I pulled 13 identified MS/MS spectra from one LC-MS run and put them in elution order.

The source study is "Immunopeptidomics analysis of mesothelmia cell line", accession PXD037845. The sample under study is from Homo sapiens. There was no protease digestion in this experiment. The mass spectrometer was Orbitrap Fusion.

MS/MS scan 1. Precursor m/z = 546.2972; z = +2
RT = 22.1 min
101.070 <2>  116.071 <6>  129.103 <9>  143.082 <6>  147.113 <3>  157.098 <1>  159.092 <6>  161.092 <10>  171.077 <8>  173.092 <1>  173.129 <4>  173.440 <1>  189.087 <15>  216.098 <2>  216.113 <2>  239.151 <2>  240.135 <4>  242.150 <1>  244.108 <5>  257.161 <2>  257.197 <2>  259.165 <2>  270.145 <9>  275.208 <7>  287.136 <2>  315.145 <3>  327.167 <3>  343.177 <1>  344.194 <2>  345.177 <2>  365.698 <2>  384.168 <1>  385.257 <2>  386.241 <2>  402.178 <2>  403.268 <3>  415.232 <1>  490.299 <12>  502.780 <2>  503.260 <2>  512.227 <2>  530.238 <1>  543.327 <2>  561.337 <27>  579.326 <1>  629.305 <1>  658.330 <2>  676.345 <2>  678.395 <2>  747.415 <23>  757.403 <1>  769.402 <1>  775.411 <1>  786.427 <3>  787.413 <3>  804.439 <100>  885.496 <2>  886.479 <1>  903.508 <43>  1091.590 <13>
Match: STVGWASQKK
Confidence: very strong, 99%
Calculated mass: 1090.5771 Da
Backbone bonds with an ion: 9 of 9
Protein's organism: Homo sapiens
Precursor neutral mass: 1090.580 Da
Ion assignments: 147.11 y1 +K; 275.21 y2 +K; 403.27 y3 +Q; 490.30 y4 +S; 561.34 y5 +A; 747.42 y6 +W; 804.44 y7 +G; 903.51 y8 +V; 502.78 y9^2 +T; 189.09 b2 +ST; 345.18 b4 +VG; 129.10 y1-18; 257.20 y2-18; 385.26 y3-18; 386.24 y3-17; 543.33 y5-18; 365.70 y6-17^2; 786.43 y7-18; 787.41 y7-17; 885.50 y8-18; 886.48 y8-17; 171.08 b2-18; 270.15 b3-18; 327.17 b4-18; 161.09 a2; 1091.59 precursor; 157.10 internal VG; 216.10 internal SQ; 216.11 internal GW-28; 244.11 internal GW; 257.16 internal QK; 287.14 internal ASQ; 315.15 internal GWA; 343.18 internal VGW; 344.19 internal SQK; 402.18 internal GWAS; 415.23 internal ASQK; 101.07 immonium Q; 159.09 immonium W

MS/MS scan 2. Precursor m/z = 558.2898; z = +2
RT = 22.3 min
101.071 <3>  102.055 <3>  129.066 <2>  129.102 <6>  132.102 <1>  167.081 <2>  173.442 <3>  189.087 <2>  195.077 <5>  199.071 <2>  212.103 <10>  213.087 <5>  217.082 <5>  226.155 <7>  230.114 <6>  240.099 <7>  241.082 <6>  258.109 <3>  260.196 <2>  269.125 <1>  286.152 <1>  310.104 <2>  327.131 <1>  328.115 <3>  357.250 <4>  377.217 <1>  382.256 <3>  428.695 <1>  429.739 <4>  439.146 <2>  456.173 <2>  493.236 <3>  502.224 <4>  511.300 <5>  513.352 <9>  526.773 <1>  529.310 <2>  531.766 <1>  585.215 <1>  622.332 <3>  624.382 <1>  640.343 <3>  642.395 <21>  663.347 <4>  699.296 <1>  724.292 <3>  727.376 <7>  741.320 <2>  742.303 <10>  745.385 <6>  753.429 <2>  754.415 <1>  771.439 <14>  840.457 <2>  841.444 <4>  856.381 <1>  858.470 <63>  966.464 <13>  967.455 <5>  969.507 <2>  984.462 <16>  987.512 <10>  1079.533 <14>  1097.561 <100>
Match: QESEERPKL
Confidence: very strong, 99%
Calculated mass: 1114.5619 Da
Backbone bonds with an ion: 8 of 8
Protein's organism: Homo sapiens
Precursor neutral mass: 1114.565 Da
Ion assignments: 132.10 y1 +L; 260.20 y2 +K; 357.25 y3 +P; 513.35 y4 +R; 642.40 y5 +E; 771.44 y6 +E; 858.47 y7 +S; 429.74 y7^2; 987.51 y8 +E; 258.11 b2 +QE; 856.38 b7; 428.70 b7^2; 624.38 y5-18; 753.43 y6-18; 754.42 y6-17; 377.22 y6-18^2; 840.46 y7-18; 841.44 y7-17; 969.51 y8-18; 240.10 b2-18; 241.08 b2-17; 327.13 b3-18; 328.12 b3-17; 456.17 b4-18; 585.22 b5-18; 741.32 b6-18; 742.30 b6-17; 966.46 b8-18; 967.46 b8-17; 101.07 a1; 230.11 a2; 189.09 internal ES-28; 199.07 internal ES-18; 217.08 internal ES; 226.16 internal PK; 286.15 internal ER; 382.26 internal RPK; 502.22 internal SEER; 511.30 internal ERPK; 102.06 immonium E

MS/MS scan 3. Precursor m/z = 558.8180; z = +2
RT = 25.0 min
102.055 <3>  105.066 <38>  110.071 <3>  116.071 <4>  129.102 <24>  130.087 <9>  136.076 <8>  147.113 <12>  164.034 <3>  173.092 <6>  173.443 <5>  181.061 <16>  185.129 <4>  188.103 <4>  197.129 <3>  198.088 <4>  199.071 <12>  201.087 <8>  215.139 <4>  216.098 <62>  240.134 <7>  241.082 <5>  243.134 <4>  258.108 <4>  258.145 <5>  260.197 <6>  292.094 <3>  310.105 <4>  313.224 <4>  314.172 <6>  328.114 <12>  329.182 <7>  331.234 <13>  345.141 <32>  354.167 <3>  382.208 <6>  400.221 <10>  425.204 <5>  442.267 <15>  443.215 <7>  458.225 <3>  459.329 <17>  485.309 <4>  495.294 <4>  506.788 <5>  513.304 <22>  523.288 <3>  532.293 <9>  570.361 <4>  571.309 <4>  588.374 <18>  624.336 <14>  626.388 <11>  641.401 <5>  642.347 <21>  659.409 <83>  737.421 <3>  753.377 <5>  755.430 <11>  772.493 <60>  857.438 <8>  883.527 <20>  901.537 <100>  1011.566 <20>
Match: SQEIAEKALK
Confidence: very strong, 99%
Calculated mass: 1115.6186 Da
Backbone bonds with an ion: 8 of 9
Precursor neutral mass: 1115.621 Da
Ion assignments: 147.11 y1 +K; 260.20 y2 +L; 331.23 y3 +A; 459.33 y4 +K; 588.37 y5 +E; 659.41 y6 +A; 772.49 y7 +I; 901.54 y8 +E; 216.10 b2 +SQ; 345.14 b3 +E; 458.23 b4 +I; 857.44 b8; 129.10 y1-18; 130.09 y1-17; 313.22 y3-18; 570.36 y5-18; 641.40 y6-18; 883.53 y8-18; 442.27 y8-18^2; 506.79 y9-17^2; 198.09 b2-18; 199.07 b2-17; 328.11 b3-17; 188.10 a2; 173.09 internal AE-28; 185.13 internal IA; 201.09 internal AE; 215.14 internal EI-28; 240.13 internal EK-18; 243.13 internal EI; 258.11 internal QE; 258.15 internal EK; 314.17 internal EIA; 329.18 internal AEK; 400.22 internal AEKA; 443.22 internal EIAE; 102.06 immonium E

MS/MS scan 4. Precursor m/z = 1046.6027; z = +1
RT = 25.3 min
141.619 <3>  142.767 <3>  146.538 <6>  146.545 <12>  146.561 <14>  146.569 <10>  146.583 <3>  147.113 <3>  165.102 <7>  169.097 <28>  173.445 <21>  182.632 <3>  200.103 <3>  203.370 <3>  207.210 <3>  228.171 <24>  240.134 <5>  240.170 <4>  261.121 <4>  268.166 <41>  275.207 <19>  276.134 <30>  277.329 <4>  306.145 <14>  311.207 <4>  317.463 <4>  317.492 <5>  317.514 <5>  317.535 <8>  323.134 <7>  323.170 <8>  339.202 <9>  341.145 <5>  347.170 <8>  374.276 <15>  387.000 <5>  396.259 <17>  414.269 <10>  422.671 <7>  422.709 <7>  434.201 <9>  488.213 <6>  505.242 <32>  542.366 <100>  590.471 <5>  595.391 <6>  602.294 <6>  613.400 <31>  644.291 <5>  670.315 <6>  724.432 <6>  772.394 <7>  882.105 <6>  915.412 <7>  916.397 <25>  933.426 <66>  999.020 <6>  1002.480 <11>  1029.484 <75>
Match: SAFQAPAVKK
Confidence: very strong, 99%
Calculated mass: 1045.5920 Da
Backbone bonds with an ion: 7 of 9
Protein's organism: Homo sapiens
Precursor neutral mass: 1045.595 Da
Ion assignments: 147.11 y1 +K; 275.21 y2 +K; 374.28 y3 +V; 542.37 y5 +PA; 613.40 y6 +A; 306.15 b3 +SAF; 434.20 b4 +Q; 505.24 b5 +A; 602.29 b6 +P; 772.39 b8 +AV; 724.43 y7-17; 488.21 b5-17; 240.13 internal APA; 268.17 internal PAV; 339.20 internal APAV; 347.17 internal AFQ; 396.26 internal PAVK

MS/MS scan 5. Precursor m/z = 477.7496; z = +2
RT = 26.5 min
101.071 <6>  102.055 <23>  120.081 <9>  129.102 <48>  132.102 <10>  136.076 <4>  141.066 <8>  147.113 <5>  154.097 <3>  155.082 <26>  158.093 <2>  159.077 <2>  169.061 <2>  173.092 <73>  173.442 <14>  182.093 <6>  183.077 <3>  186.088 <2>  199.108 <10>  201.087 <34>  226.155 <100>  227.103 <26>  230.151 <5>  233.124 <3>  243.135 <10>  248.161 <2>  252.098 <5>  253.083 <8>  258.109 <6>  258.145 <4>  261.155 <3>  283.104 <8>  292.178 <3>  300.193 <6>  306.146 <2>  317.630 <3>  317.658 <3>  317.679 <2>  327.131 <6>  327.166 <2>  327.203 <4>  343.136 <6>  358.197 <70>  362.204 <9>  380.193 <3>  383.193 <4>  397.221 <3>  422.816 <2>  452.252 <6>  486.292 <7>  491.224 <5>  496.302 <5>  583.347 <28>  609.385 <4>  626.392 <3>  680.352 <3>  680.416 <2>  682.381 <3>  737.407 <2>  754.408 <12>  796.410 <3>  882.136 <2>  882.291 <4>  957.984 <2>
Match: AEGNPKPEI
Confidence: very strong, 99%
Calculated mass: 953.4818 Da
Backbone bonds with an ion: 6 of 8
Precursor neutral mass: 953.485 Da
Ion assignments: 132.10 y1 +I; 358.20 y3 +PE; 486.29 y4 +K; 583.35 y5 +P; 292.18 y5^2; 754.41 y7 +GN; 201.09 b2 +AE; 258.11 b3 +G; 243.14 y2-18; 183.08 b2-18; 173.09 a2; 397.22 internal GNPK; 452.25 internal PKPE; 102.06 immonium E

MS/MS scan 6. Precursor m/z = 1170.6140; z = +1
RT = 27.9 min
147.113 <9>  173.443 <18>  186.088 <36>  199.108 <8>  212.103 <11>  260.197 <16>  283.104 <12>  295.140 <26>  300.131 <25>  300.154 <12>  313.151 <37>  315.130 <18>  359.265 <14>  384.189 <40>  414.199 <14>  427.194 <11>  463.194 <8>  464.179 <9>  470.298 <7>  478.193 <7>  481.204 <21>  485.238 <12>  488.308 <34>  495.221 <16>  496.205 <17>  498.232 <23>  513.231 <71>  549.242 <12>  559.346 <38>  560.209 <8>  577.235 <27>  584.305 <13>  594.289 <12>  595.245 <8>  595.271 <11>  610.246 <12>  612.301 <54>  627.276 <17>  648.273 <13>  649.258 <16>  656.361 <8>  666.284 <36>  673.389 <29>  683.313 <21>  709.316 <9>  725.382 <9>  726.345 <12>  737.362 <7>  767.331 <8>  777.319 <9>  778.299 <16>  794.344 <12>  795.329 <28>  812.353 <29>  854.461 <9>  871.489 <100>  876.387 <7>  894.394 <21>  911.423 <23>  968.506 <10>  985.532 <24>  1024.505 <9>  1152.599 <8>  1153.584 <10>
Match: GQNPTNAEVLK
Confidence: very strong, 99%
Calculated mass: 1169.6041 Da
Backbone bonds with an ion: 8 of 10
Precursor neutral mass: 1169.607 Da
Ion assignments: 147.11 y1 +K; 260.20 y2 +L; 359.27 y3 +V; 488.31 y4 +E; 559.35 y5 +A; 673.39 y6 +N; 871.49 y8 +PT; 985.53 y9 +N; 186.09 b2 +GQ; 300.13 b3 +N; 498.23 b5 +PT; 683.31 b7 +NA; 812.35 b8 +E; 911.42 b9 +V; 1024.51 b10 +L; 470.30 y4-18; 656.36 y6-17; 854.46 y8-17; 968.51 y9-17; 481.20 b5-17; 595.25 b6-17; 666.28 b7-17; 794.34 b8-18; 795.33 b8-17; 894.39 b9-17; 1152.60 precursor-18; 1153.58 precursor-17; 199.11 internal PT; 212.10 internal NP; 295.14 internal NPT-18; 300.15 internal AEV; 313.15 internal NPT; 315.13 internal NAE; 384.19 internal PTNA; 414.20 internal NAEV; 427.19 internal NPTN; 513.23 internal PTNAE; 612.30 internal PTNAEV

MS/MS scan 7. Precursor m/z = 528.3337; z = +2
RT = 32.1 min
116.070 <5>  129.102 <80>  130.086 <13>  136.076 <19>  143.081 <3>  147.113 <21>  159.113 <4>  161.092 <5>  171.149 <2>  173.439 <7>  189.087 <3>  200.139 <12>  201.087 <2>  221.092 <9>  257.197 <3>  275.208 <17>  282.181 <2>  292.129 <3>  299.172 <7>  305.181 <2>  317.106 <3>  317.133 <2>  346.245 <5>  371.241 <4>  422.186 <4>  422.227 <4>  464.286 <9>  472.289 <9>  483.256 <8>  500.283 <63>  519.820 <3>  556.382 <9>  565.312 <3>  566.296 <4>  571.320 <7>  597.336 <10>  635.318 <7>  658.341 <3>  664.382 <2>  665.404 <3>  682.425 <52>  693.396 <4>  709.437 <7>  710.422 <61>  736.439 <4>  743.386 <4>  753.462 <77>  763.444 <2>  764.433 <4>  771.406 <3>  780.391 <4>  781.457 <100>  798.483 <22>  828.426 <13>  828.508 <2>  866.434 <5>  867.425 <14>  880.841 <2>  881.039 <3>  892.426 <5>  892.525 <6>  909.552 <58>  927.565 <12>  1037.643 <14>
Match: RTLEPLAKK
Confidence: very strong, 99%
Calculated mass: 1054.6499 Da
Backbone bonds with an ion: 6 of 8
Protein's organism: Homo sapiens
Precursor neutral mass: 1054.653 Da
Ion assignments: 147.11 y1 +K; 275.21 y2 +K; 346.25 y3 +A; 556.38 y5 +PL; 371.24 b3 +RTL; 500.28 b4 +E; 597.34 b5 +P; 299.17 b5^2; 710.42 b6 +L; 781.46 b7 +A; 909.55 b8 +K; 129.10 y1-18; 130.09 y1-17; 257.20 y2-18; 483.26 b4-17; 693.40 b6-17; 763.44 b7-18; 764.43 b7-17; 892.53 b8-17; 472.29 a4; 682.43 a6; 753.46 a7; 519.82 precursor-17^2; 200.14 internal AK; 282.18 internal PLA

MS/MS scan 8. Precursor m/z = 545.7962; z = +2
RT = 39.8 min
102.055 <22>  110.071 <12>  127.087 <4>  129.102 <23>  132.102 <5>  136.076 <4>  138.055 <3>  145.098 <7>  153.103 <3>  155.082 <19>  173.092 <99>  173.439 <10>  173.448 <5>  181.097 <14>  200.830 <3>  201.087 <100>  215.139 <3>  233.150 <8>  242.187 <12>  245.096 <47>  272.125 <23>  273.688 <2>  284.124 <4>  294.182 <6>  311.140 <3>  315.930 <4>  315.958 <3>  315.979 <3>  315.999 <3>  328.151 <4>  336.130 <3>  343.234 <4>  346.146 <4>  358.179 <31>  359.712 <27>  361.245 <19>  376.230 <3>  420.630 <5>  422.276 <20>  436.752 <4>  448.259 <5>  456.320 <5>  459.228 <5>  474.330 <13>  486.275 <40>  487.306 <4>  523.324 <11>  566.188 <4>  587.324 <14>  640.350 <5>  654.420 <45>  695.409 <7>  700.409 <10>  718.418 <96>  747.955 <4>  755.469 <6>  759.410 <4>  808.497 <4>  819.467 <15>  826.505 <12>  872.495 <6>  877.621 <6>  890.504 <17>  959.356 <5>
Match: AEATPM(ox)LKTL
Confidence: very strong, 99%
Calculated mass: 1089.5740 Da
Backbone bonds with an ion: 7 of 9
Precursor neutral mass: 1089.578 Da
Ion assignments: 132.10 y1 +L; 233.15 y2 +T; 361.25 y3 +K; 474.33 y4 +L; 718.42 y6 +PM(ox); 359.71 y6^2; 819.47 y7 +T; 890.50 y8 +A; 201.09 b2 +AE; 272.13 b3 +A; 215.14 y2-18; 343.23 y3-18; 456.32 y4-18; 654.42 y6-64; 700.41 y6-18; 755.47 y7-64; 826.51 y8-64; 872.50 y8-18; 436.75 y8-18^2; 173.09 a2; 242.19 internal LK; 245.10 internal PM(ox); 346.15 internal TPM(ox); 358.18 internal PM(ox)L; 459.23 internal TPM(ox)L; 486.28 internal PM(ox)LK; 587.32 internal PM(ox)LKT; 102.06 immonium E

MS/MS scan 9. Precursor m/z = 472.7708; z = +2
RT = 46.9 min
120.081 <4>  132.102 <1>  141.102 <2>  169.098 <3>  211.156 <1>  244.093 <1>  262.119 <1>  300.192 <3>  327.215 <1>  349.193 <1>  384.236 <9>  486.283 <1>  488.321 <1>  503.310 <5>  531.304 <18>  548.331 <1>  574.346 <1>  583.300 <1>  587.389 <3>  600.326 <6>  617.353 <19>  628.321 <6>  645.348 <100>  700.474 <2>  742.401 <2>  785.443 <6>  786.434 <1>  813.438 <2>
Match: RVAGFNPAL
Confidence: very strong, 99%
Calculated mass: 943.5240 Da
Backbone bonds with an ion: 6 of 8
Protein's organism: Homo sapiens
Precursor neutral mass: 943.527 Da
Ion assignments: 132.10 y1 +L; 300.19 y3 +PA; 327.22 b3 +RVA; 384.24 b4 +G; 531.30 b5 +F; 645.35 b6 +N; 742.40 b7 +P; 813.44 b8 +A; 628.32 b6-17; 503.31 a5; 617.35 a6; 785.44 a8; 141.10 internal PA-28; 169.10 internal PA; 262.12 internal FN; 120.08 immonium F

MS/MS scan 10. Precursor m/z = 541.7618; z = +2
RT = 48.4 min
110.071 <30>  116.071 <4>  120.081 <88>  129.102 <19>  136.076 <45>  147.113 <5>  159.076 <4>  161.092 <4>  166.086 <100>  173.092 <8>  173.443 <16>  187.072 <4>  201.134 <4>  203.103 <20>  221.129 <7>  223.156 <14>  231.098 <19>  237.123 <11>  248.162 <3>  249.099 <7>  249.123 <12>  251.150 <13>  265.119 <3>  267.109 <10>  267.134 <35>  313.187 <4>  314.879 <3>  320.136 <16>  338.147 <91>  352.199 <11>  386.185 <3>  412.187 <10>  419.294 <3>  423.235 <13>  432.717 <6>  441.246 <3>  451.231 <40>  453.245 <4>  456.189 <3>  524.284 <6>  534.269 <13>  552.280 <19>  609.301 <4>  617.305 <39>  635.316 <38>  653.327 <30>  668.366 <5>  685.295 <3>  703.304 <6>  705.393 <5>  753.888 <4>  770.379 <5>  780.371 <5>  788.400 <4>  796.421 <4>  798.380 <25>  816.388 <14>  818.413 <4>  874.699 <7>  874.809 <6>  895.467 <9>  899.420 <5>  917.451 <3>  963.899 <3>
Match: AEHITTYTF
Confidence: very strong, 99%
Calculated mass: 1081.5080 Da
Backbone bonds with an ion: 6 of 8
Protein's organism: Homo sapiens
Precursor neutral mass: 1081.509 Da
Ion assignments: 166.09 y1 +F; 267.13 y2 +T; 338.15 b3 +AEH; 451.23 b4 +I; 552.28 b5 +T; 653.33 b6 +T; 816.39 b7 +Y; 249.12 y2-18; 412.19 y3-18; 432.72 y7-18^2; 320.14 b3-18; 534.27 b5-18; 635.32 b6-18; 798.38 b7-18; 899.42 b8-18; 173.09 a2; 423.24 a4; 524.28 a5; 788.40 a7; 203.10 internal TT; 223.16 internal HI-28; 237.12 internal TY-28; 249.10 internal EH-18; 251.15 internal HI; 265.12 internal TY; 267.11 internal EH; 352.20 internal HIT; 453.25 internal HITT; 110.07 immonium H; 120.08 immonium F; 136.08 immonium Y

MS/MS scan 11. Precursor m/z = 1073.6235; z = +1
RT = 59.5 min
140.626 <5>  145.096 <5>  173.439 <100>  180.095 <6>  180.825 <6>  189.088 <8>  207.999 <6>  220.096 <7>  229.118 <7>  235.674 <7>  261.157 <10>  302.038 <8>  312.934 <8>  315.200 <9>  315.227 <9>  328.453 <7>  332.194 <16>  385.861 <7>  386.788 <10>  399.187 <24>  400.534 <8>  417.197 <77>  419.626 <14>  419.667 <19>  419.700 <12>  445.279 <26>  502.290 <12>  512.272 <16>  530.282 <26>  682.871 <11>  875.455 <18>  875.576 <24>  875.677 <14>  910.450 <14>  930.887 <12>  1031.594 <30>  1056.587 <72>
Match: STLDIVLANK
Confidence: very strong, 99%
Calculated mass: 1072.6128 Da
Backbone bonds with an ion: 6 of 9
Protein's organism: Homo sapiens
Precursor neutral mass: 1072.616 Da
Ion assignments: 261.16 y2 +NK; 332.19 y3 +A; 445.28 y4 +L; 189.09 b2 +ST; 417.20 b4 +LD; 530.28 b5 +I; 512.27 b5-18; 502.29 a5

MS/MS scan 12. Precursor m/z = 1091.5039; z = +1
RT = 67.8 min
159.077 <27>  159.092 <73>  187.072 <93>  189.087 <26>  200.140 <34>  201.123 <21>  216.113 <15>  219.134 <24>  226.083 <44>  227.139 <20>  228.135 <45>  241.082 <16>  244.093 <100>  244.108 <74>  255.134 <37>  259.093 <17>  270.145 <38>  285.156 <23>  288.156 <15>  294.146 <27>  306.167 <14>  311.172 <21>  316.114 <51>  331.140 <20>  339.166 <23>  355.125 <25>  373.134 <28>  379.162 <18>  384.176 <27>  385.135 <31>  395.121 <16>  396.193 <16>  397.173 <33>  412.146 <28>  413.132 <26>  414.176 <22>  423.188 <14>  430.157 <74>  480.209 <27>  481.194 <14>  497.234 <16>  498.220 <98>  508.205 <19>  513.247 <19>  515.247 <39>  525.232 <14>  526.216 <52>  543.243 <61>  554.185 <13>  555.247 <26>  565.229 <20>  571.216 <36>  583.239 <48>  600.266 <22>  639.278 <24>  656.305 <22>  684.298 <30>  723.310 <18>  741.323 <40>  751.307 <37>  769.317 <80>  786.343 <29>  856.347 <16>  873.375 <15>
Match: GEENIGWSTV
Confidence: very strong, 99%
Calculated mass: 1090.4931 Da
Backbone bonds with an ion: 7 of 9
Protein's organism: Homo sapiens
Precursor neutral mass: 1090.497 Da
Ion assignments: 219.13 y2 +TV; 306.17 y3 +S; 187.07 b2 +GE; 316.11 b3 +E; 430.16 b4 +N; 543.24 b5 +I; 600.27 b6 +G; 786.34 b7 +W; 873.38 b8 +S; 201.12 y2-18; 288.16 y3-18; 525.23 b5-18; 526.22 b5-17; 583.24 b6-17; 769.32 b7-17; 856.35 b8-17; 159.08 a2; 515.25 a5; 285.16 internal NIG; 331.14 internal GWS; 355.13 internal EEN-18; 373.13 internal EEN; 159.09 immonium W

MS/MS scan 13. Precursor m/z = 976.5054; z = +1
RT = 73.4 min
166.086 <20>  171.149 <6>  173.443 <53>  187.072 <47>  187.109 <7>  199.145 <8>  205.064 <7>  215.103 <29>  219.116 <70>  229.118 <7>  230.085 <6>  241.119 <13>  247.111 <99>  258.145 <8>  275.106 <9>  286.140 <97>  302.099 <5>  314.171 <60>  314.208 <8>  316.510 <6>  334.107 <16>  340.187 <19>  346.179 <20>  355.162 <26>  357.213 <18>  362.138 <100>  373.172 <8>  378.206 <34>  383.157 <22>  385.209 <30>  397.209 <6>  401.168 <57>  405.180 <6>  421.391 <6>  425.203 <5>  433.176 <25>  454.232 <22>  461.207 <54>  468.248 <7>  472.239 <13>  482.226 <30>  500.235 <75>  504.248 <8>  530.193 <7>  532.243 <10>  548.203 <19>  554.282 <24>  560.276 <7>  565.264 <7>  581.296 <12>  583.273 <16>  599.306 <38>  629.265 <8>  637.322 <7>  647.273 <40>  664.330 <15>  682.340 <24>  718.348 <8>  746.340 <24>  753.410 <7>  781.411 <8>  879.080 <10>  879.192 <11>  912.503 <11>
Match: GEVVDVM(ox)VI
Confidence: very strong, 99%
Calculated mass: 975.4947 Da
Backbone bonds with an ion: 6 of 8
Protein's organism: Homo sapiens
Precursor neutral mass: 975.498 Da
Ion assignments: 378.21 y3 +M(ox)VI; 187.07 b2 +GE; 286.14 b3 +V; 385.21 b4 +V; 500.24 b5 +D; 599.31 b6 +V; 746.34 b7 +M(ox); 314.21 y3-64; 482.23 b5-18; 581.30 b6-18; 682.34 b7-64; 781.41 b8-64; 258.15 a3; 357.21 a4; 472.24 a5; 718.35 a7; 912.50 precursor-64; 314.17 internal VVD; 346.18 internal VM(ox)V; 362.14 internal DVM(ox); 461.21 internal VDVM(ox)